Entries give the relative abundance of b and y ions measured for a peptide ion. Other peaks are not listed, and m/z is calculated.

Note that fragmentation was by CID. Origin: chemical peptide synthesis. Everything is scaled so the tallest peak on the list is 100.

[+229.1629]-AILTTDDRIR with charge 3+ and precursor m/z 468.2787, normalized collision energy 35
175.12	7	y1
222.66	30	y3++
280.17	100	y4++
288.20	5	y2
301.21	2	b1
337.68	3	y5++
388.21	2	y6++
414.29	9	b2
438.73	2	y7++
444.30	2	y3
495.27	1	y8++
527.38	10	b3
551.81	3	y9++
558.32	11	b8++
559.33	6	y4
614.86	7	b9++
628.42	4	b4
844.50	28	b6
959.52	6	b7

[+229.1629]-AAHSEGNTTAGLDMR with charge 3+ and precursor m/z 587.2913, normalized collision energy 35
175.12	4	y1
255.16	4	b3++
298.67	5	b4++
301.21	2	b1
306.16	82	y2
331.67	2	y6++
363.19	18	b5++
372.24	7	b2
382.19	3	y7++
391.70	9	b6++
421.19	6	y3
432.72	2	y8++
448.72	31	b7++
489.74	3	y9++
499.25	23	b8++
509.30	23	b3
534.27	7	y4
549.77	9	b9++
582.77	2	y11++
591.29	4	y5
596.34	4	b4
613.80	13	b11++
626.29	5	y12++
662.33	38	y6
670.34	9	b12++
694.81	1	y13++
725.38	5	b5
727.86	100	b13++
730.33	3	y14++
763.38	30	y7
782.40	4	b6
793.38	7	b14++
864.42	13	y8
896.44	3	b7
978.47	5	y9
997.49	2	b8
1035.49	12	y10
1164.53	3	y11

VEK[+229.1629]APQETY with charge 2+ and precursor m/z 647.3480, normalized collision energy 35
229.12	2	b2
283.13	11	y2
377.74	2	b5++
412.17	4	y3
441.77	13	b6++
506.29	78	b7++
533.29	12	y7++
540.23	7	y4
556.81	100	b8++
586.38	52	b3
597.81	2	y8++
637.28	53	y5
657.41	97	b4
708.32	30	y6
754.47	2	b5
882.52	27	b6
1011.57	20	b7
1065.58	7	y7

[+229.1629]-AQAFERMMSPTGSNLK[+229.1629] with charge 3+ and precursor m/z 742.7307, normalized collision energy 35
301.21	25	b1
302.21	5	y3++
345.72	8	y4++
374.23	3	y5++
376.28	90	y1
424.76	7	y6++
429.27	26	b2
466.76	46	b6++
473.28	79	y7++
489.36	31	y2
500.30	33	b3
516.80	13	y8++
532.28	18	b7++
582.32	13	y9++
597.80	38	b8++
603.40	41	y3
641.32	62	b9++
647.37	43	b4
689.84	11	b10++
690.43	52	y4
725.89	100	y11++
747.46	33	y5
768.88	18	b12++
776.41	61	b5
790.41	13	y12++
812.39	26	b13++
848.50	36	y6
863.94	25	y13++
869.42	89	b14++
899.46	61	y14++
925.96	46	b15++
932.52	7	b6
945.56	95	y7
963.49	97	y15++
1032.59	46	y8
1063.56	3	b7
1163.63	13	y9
1194.60	8	b8
1281.63	18	b9
1294.67	16	y10
1450.77	3	y11
1479.73	2	b11
1536.75	2	b12
1737.82	3	b14
1850.91	2	b15

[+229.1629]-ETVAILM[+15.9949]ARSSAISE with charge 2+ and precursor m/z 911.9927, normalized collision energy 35
460.26	25	b2
559.33	25	b3
630.37	50	b4
738.41	25	b12++
743.45	75	b5
794.95	50	b13++
838.47	100	b14++
856.53	50	b6
1080.54	25	y10
1264.66	25	y12

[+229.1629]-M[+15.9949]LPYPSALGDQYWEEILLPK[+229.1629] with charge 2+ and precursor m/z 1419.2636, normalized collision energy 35
473.33	100	y2
490.29	11	b2
586.41	25	y3
587.34	7	b3
699.50	19	y4
750.41	41	b4
812.58	9	y5
831.95	3	y11++
847.46	1	b5
917.00	4	y13++
934.49	7	b6
941.62	20	y6
1005.53	16	b7
1044.56	3	y16++
1070.67	8	y7
1118.61	24	b8
1174.62	7	y18++
1175.63	7	b9
1231.16	4	y19++
1256.75	10	y8
1290.66	34	b10
1418.72	6	b11
1419.81	17	y9
1547.87	24	y10
1581.78	18	b12
1662.89	2	y11
1719.92	12	y12
1767.86	6	b13
1833.00	11	y13
1896.90	6	b14
1904.04	4	y14
1991.07	2	y15

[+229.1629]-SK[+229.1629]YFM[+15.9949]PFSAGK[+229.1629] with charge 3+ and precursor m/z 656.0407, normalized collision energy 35
217.15	2	y2++
317.20	1	b1
337.73	3	b2++
376.28	5	y1
418.25	11	y6++
419.27	11	b3++
433.30	29	y2
491.77	6	y7++
492.80	51	b4++
504.33	24	y3
566.32	100	b5++
591.37	50	y4
614.84	4	b6++
674.46	16	b2
688.38	29	b7++
731.89	20	b8++
738.43	10	y5
767.41	13	b9++
795.92	3	b10++
825.46	3	y10++
835.49	71	y6
837.52	15	b3
982.52	4	y7
984.59	8	b4
1129.59	1	y8
1131.63	10	b5

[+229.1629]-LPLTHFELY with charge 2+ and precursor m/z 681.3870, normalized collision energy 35
295.17	1	y2
343.25	3	b1
396.25	13	b5++
469.79	14	b6++
534.31	100	b7++
553.39	3	b3
571.28	1	y4
590.85	94	b8++
654.44	7	b4
708.34	2	y5
791.50	8	b5
809.38	1	y6
938.57	4	b6
1019.52	3	y8
1067.61	1	b7

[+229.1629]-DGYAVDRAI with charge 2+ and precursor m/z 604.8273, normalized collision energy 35
203.14	2	y2
345.20	37	b1
359.24	67	y3
402.22	5	b2
474.27	7	y4
503.76	63	b7++
539.28	32	b8++
565.28	17	b3
573.34	22	y5
636.32	30	b4
644.37	9	y6
735.39	33	b5
807.44	5	y7
850.41	100	b6
864.46	54	y8